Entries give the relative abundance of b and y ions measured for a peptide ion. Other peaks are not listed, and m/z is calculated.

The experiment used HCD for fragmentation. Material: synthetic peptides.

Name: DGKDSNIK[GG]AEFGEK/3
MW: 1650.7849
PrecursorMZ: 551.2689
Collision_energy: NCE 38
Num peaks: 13
147.113 57 y1+
276.155 26 y2+
301.151 10 b3+
333.177 41 y3+
416.178 24 b4+
480.245 58 y4+
503.210 15 b5+
518.277 8 y8++
609.288 28 y5+
617.253 29 b6+
680.325 100 y6+
730.337 28 b7+
922.463 24 y7+

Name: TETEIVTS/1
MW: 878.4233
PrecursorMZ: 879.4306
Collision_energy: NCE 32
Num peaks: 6
207.098 7 y2+
231.098 100 b2+
332.145 29 b3+
461.188 89 b4+
574.272 38 b5+
673.340 7 b6+

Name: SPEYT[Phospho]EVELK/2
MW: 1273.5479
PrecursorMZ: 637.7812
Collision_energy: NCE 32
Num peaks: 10
147.113 100 y1+
185.092 69 b2+
260.197 81 y2+
314.135 47 b3+
389.239 33 y3+
477.198 14 b4+
488.308 36 y4+
594.265 96 y9++
617.350 40 y5+
961.428 21 y7+

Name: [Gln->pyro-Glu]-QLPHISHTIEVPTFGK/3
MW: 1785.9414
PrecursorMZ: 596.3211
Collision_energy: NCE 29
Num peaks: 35
147.113 14 y1+
204.134 26 y2+
225.123 2 b2+
275.155 10 y5++
322.176 2 b3+
351.203 21 y3+
398.709 34 b7++
445.753 3 y8++
449.233 70 b8++
452.250 5 y4+
459.235 21 b4+
496.277 3 y9++
505.775 15 b9++
549.303 100 y5+
564.806 6 y10++
570.296 84 b10++
572.319 17 b5+
608.322 13 y11++
619.830 22 b11++
648.372 29 y6+
659.351 12 b6+
664.864 14 y12++
668.356 2 b12++
718.880 3 b13++
733.394 13 y13++
777.414 60 y7+
781.920 6 y14++
796.410 15 b7+
890.498 22 y8+
897.458 8 b8+
991.546 9 y9+
1010.542 2 b9+
1139.584 7 b10+
1215.637 1 y11+
1238.653 7 b11+

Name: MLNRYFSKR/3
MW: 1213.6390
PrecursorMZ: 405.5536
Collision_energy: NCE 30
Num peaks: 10
175.119 16 y1+
245.132 2 b2+
303.214 1 y2+
390.246 7 y3+
428.743 3 y6++
485.764 58 y7++
515.276 2 b4+
537.314 4 y4+
542.307 100 y8++
700.378 3 y5+

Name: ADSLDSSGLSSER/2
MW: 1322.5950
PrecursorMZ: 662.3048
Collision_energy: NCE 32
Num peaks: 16
175.119 7 y1+
187.071 16 b2+
274.103 29 b3+
304.162 3 y2+
387.187 2 b4+
391.194 6 y3+
478.226 19 y4+
502.214 3 b5+
591.310 7 y5+
648.331 32 y6+
735.363 34 y7+
822.395 62 y8+
937.422 100 y9+
1050.506 14 y10+
1137.538 12 y11+
1252.565 1 y12+